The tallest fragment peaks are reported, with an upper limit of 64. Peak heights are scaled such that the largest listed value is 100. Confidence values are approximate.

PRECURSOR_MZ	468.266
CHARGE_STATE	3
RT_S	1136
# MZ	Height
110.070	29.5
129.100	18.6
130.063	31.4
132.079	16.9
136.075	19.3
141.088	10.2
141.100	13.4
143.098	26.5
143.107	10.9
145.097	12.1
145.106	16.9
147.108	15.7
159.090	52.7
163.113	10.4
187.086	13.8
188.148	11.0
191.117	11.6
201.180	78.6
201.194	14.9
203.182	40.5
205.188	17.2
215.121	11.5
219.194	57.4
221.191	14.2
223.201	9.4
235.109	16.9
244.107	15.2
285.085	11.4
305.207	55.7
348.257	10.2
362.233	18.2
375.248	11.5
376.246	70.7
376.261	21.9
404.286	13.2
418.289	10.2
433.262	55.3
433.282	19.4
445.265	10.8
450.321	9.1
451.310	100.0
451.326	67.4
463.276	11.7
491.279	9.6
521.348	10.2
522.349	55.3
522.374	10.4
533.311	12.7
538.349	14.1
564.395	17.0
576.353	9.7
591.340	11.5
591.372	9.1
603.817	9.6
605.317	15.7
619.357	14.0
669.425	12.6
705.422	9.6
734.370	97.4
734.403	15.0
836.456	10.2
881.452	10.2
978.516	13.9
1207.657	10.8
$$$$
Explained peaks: imm(W) 159.090, a(1) 348.257, b(1) 376.246, b(2) 433.262, y(1) 451.310, y(2) 522.349, a(3) 591.340, b(3) 619.357, y(3) 669.425, b(4) 734.370, b(5) 881.452
Top hit: [iTRAQ8plex]-AGWDFAK[iTRAQ8plex]
Assignment confidence: 99%
Close rivals: nothing close
Modifications: an iTRAQ 8-plex tag on the N-terminus and an iTRAQ 8-plex tag on K7; Chemical formula: C52[13C]14H99N15[15N]2O16; Calculated mass: 1401.7866 Da; Explained intensity: 33%; Backbone bonds with an ion: 6 of 6; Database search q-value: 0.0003; Neutral mass: 1401.776 Da

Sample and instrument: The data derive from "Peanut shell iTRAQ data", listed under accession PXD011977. The analysed material came from Arachis hypogaea. Sample details: run type: fraction series; material: shell; extract: high-pH reversed-phase peptide fraction; itraq channels: mixed treatment conditions. Digestion protease: trypsin. What were the spectra measured on? TripleTOF 5600.